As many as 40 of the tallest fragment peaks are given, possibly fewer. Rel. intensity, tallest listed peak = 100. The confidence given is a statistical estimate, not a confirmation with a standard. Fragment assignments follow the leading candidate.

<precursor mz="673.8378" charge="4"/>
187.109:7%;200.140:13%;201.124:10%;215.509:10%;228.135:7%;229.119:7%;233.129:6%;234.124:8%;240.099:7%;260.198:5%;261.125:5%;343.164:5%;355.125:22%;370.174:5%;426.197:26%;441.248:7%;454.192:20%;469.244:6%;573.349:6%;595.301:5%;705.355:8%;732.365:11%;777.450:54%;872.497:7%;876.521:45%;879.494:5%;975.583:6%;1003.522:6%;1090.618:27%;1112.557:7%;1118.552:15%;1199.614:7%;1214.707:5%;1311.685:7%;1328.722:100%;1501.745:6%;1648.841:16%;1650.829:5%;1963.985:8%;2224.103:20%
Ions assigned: {"y19": 2224.103, "y14": 1648.841, "y5": 732.365, "y17": 1963.985, "a5": 441.248, "y19(2+)": 1112.557, "b5": 469.244, "b4": 370.174, "y4": 595.301}
Peptide candidates:
1. SPQGVPYSDLPHIVNADGLHLFC[Carbamidomethyl]R (prob. 0.90)
Mods: carbamidomethylation on C23
Elemental formula: C120H182N34O35S
Calculated monoisotopic mass: 2691.3228 Da
Precursor error: -0.2 ppm
Bond coverage: 6 of 23
Taxon: Danio rerio
Precursor neutral mass: 2691.322 Da

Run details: This one is from Danio rerio. Sample conditions: material: regenerating mandible tissue. Proteolysis was carried out with trypsin. Instrument of acquisition: Q Exactive HF. Fragment m/z values are singly charged equivalents where a charge could be assigned, and as recorded otherwise.